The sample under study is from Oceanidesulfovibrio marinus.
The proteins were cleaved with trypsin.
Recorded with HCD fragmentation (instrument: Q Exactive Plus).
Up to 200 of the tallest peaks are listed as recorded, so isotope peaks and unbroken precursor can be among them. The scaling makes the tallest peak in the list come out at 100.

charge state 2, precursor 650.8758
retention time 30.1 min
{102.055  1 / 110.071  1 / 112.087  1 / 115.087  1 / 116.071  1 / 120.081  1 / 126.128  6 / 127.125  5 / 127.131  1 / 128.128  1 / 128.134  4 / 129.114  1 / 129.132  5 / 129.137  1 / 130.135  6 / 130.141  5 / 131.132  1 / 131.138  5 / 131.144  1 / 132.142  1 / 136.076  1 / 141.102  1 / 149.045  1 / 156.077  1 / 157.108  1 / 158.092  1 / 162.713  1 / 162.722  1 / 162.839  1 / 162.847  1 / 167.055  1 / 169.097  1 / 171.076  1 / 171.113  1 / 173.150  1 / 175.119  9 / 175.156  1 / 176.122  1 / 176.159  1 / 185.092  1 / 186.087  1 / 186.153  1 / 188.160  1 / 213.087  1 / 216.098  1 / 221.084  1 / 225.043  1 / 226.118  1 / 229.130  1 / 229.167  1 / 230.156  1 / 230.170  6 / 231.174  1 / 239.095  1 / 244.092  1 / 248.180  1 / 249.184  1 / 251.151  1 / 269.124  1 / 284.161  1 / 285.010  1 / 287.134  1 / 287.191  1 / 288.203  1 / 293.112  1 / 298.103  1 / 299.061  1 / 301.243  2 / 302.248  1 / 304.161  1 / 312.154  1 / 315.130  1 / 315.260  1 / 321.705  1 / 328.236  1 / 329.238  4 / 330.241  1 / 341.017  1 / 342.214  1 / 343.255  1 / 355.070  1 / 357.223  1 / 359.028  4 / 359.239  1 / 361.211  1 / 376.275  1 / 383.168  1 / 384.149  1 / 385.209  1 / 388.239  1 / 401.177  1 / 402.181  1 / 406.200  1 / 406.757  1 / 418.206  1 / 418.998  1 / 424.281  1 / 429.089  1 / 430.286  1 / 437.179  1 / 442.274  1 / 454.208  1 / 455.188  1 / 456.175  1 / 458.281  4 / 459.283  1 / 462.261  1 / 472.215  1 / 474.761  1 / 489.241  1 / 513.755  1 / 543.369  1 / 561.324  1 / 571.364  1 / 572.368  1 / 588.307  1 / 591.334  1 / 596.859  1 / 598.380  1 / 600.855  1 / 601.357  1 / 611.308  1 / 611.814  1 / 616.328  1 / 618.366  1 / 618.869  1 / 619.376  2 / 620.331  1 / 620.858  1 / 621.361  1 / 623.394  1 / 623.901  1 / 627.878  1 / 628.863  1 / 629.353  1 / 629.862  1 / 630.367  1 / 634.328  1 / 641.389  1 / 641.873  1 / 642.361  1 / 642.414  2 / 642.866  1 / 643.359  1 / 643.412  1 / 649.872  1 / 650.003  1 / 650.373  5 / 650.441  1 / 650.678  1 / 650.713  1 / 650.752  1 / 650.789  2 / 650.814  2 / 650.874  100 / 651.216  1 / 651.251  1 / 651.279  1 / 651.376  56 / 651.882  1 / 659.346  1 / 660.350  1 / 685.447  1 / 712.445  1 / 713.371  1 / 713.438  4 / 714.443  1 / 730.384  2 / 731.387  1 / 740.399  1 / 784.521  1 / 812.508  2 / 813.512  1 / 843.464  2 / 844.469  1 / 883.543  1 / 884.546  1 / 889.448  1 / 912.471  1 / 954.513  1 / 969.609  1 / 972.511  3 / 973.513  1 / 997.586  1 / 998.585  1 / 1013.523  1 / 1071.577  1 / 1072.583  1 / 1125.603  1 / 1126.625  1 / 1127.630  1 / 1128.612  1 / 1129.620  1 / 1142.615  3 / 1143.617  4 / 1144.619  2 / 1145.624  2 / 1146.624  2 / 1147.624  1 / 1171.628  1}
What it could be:
1) [TMT6plex]-VELAAVANER, confident
Modified residues: a TMT 6/10/11-plex tag on the N-terminus
Molecular formula: C53[13C]4H98N15[15N]O18
Calculated mass: 1299.7350 Da
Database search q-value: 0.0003
Source protein: Heme ABC exporter ATP-binding protein CcmA (ccmA, A0A6P1ZIJ3)
Position in protein: 109-118
Labelled peaks:
- y1, 175.119
- y2, 304.161
- y3, 418.206
- y4, 489.241
- y5, 588.307
- y6, 659.346
- y7, 730.384
- y8, 843.464
- y9, 972.511
- b1, 329.238
- b2, 458.281
- b3, 571.364
- b5, 713.438
- b6, 812.508
- b7, 883.543
- b8, 997.586
- b9, 1126.625
- y1-H2O, 157.108
- y1-NH3, 158.092
- y2-NH3, 287.134
- y3-NH3, 401.177
- y4-NH3, 472.215
- a1, 301.243
- a2, 430.286
- a3, 543.369
- a5, 685.447
- parent-H2O++, 641.873
- parent-NH3++, 642.361
- parent++, 650.874
- int AV, 171.113
- int AN, 186.087
- int NE-CO, 216.098
- int NE, 244.092
- int ANE, 315.130
- int ELAA, 385.209
- Imm-E, 102.055
- Imm-R-NH3, 112.087
- Imm-R, 129.114
- cleaved tag, 230.170
- reporter ion, 126.128
- reporter ion, 127.125
- reporter ion, 127.131
- reporter ion, 128.128
- reporter ion, 128.134
- reporter ion, 129.132
- reporter ion, 129.137
- reporter ion, 130.135
- reporter ion, 130.141
- reporter ion, 131.132
- reporter ion, 131.138
- reporter ion, 131.144
- reporter ion 13C, 132.142
- y1 13C, 176.122
- cleaved tag 13C, 231.174
- a1 13C, 302.248
- b1 13C, 330.241
- y3-NH3 13C, 402.181
- b2 13C, 459.283
- b3 13C, 572.368
- parent-NH3++ 13C, 642.866
- y6 13C, 660.350
- b5 13C, 714.443
- y7 13C, 731.387
- b6 13C, 813.512
- y8 13C, 844.469
- b7 13C, 884.546
- y9 13C, 973.513
- b8 13C, 998.585
- b9 13C, 1127.630